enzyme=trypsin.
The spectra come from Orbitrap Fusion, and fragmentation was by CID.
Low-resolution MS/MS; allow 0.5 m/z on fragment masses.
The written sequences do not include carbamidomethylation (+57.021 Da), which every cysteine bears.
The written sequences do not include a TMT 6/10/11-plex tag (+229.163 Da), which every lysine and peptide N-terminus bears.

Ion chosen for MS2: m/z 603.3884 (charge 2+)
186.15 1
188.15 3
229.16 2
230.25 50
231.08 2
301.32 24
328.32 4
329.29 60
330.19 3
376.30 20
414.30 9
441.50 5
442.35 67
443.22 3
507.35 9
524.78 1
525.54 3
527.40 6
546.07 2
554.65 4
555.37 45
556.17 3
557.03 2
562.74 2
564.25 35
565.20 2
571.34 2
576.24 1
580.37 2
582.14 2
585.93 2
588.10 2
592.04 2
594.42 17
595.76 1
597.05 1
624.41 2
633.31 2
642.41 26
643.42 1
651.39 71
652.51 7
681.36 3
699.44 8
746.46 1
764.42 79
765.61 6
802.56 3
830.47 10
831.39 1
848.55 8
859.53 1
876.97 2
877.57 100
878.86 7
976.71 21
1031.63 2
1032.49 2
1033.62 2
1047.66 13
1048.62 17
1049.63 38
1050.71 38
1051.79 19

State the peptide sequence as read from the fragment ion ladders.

Precursor m/z 603.3884, charge 2+, neutral mass 1204.762 Da.

From a start of water plus a proton (19.018), the y ions read from the C-terminal end:
y1 376.30: +357.28 = K(+229.16)
y2 507.35: +131.05 = M
y3 564.25: +56.90 = G
y4 651.39: +87.14 = S
y5 764.42: +113.03 = L/I
y6 877.57: +113.15 = L/I
Final y -> MH+: 328.20 = V with the terminal +229.16

We read the b series from the N-terminus, starting from a proton (1.007):
b1 329.29: +328.28 = V with the terminal +229.16
b2 442.35: +113.06 = L/I
b3 555.37: +113.02 = L/I
b4 642.41: +87.04 = S
b5 699.44: +57.03 = G
b6 830.47: +131.03 = M
Interval from the last b ion to the full peptide (MH+ less H2O): 357.29 = K(+229.16)

With a calculated mass of 1204.762 Da, VIISGMK is the matched peptide. The steps do not tell L from I, so the letters chosen there are not shown by the ladders.

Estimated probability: 99%
Ion assignments: 301.32 (a(1)+); 329.29 (b(1)+); 376.30 (y(1)+); 414.30 (a(2)+); 442.35 (b(2)+); 443.22 (b(2)+ M+1); 507.35 (y(2)+); 527.40 (a(3)+); 555.37 (b(3)+); 564.25 (y(3)+); 565.20 (y(3)+ M+1); 594.42 (p-H2O++); 642.41 (b(4)+); 643.42 (b(4)+ M+1); 651.39 (y(4)+); 652.51 (y(4)+ M+1); 681.36 (b(5)-H2O+); 699.44 (b(5)+); 764.42 (y(5)+); 765.61 (y(5)+ M+1); 802.56 (a(6)+); 830.47 (b(6)+); 831.39 (b(6)+ M+1); 877.57 (y(6)+)